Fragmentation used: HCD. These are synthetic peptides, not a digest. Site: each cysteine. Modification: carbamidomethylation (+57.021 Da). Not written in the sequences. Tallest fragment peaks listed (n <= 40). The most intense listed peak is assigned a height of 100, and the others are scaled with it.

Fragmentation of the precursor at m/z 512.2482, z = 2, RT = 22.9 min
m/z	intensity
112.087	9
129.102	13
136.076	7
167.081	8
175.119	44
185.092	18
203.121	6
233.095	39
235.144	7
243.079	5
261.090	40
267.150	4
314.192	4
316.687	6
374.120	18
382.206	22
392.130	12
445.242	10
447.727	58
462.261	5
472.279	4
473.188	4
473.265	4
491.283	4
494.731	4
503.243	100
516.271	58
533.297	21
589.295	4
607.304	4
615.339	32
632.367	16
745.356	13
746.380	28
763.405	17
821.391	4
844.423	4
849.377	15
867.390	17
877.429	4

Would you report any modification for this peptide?
No modifications to list.

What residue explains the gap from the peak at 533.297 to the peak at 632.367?
Measured gap 99.070 versus residue mass 99.068: a match to valine (V).

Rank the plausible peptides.
EMMVAMRR
Conf.: 99%
Runners-up: none

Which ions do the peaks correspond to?
112.087 -> imm R-NH3, 175.119 -> y1, 233.095 -> a2, 243.079 -> b2-H2O, 261.090 -> b2, 267.150 -> y4++, 314.192 -> y2-NH3, 316.687 -> y5++, 374.120 -> b3-H2O, 382.206 -> y6++, 392.130 -> b3, 447.727 -> y7++, 462.261 -> y3, 473.188 -> b4-H2O, 503.243 -> prec-H2O++, 516.271 -> y4-NH3, 533.297 -> y4, 615.339 -> y5-NH3, 632.367 -> y5, 746.380 -> y6-NH3, 763.405 -> y6, 849.377 -> b7

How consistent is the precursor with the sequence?
Referenced to the computed m/z of 512.2485, the error is -0.5 ppm.

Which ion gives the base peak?
The peak at m/z 503.243 is the ion prec-H2O++, which here means the whole peptide after loss of water.

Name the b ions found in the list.
b2, b3 and b7.